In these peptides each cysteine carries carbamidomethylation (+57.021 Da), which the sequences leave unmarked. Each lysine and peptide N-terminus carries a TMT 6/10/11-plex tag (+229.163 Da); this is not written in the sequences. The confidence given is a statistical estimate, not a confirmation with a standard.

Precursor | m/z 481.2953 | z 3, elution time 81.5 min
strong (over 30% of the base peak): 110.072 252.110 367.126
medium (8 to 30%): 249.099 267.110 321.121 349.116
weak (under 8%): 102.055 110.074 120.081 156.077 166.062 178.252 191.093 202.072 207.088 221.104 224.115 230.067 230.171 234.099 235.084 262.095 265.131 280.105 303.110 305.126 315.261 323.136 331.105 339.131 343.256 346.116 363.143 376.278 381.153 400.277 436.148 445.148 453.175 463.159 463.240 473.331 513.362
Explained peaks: imm(E) at 102.055; tag ion at 230.171; y1 at 376.278; b2 at 400.277; y2 at 473.331; b3 at 513.362
Proposed peptides:
* GLLPEETPK (prob. 0.90)
Bond coverage: 4 of 8 | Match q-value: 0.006 | Protein: Uncharacterized protein (Dhaf_2184, B8FSK7) | Location: 386-394 | Organism: Desulfitobacterium hafniense | Neutral mass: 1440.864 Da | Residues whose order the peaks leave open: G1-L2, P4-T7

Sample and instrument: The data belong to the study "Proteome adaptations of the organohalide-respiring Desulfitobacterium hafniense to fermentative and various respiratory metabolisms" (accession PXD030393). Taxonomy: Desulfitobacterium hafniense DCB-2. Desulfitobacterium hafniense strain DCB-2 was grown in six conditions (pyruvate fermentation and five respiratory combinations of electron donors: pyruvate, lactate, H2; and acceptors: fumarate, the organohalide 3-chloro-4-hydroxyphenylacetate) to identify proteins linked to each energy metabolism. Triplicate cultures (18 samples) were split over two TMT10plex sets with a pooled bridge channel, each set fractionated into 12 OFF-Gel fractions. The sample: strain: DCB-2; material: cells; extract: OFF-Gel peptide fraction; fraction: 02. The sample was digested using trypsin. Run on Orbitrap Fusion Lumos, fragmented with HCD.